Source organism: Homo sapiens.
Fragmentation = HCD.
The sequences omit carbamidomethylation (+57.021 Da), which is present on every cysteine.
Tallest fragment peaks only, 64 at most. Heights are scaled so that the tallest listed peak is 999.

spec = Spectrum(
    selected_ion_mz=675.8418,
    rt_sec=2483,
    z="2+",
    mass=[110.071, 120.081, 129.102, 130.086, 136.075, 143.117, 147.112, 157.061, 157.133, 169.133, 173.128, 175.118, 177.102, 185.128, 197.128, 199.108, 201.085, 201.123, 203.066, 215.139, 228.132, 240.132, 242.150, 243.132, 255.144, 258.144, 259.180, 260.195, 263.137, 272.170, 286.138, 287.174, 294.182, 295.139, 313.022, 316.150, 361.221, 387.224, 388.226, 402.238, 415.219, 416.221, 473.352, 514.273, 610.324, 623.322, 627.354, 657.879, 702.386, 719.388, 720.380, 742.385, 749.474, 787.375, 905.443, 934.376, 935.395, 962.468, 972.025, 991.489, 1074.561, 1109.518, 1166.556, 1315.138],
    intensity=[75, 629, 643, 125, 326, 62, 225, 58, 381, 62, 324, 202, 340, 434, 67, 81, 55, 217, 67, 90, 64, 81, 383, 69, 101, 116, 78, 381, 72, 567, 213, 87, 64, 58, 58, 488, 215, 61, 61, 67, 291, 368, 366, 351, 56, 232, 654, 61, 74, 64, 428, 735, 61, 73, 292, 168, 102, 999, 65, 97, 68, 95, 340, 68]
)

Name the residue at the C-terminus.
Arginine [R].

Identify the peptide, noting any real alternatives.
1. LAGFGYDLNQPR [0.99]

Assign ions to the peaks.
* 120.081 = imm. F
* 136.075 = imm. Y
* 157.133 = a2
* 175.118 = y1
* 185.128 = b2
* 228.132 = int(LN)
* 242.150 = b3
* 255.144 = y2-NH3
* 272.170 = y2
* 514.273 = y4
* 610.324 = y5-NH3
* 627.354 = y5
* 742.385 = y6
* 905.443 = y7
* 962.468 = y8
* 1166.556 = y10

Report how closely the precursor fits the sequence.
The calculated value is m/z 675.8437, and the resulting error is -2.8 ppm.

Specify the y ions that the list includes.
y1, y2, y4, y5, y6, y7, y8 and y10.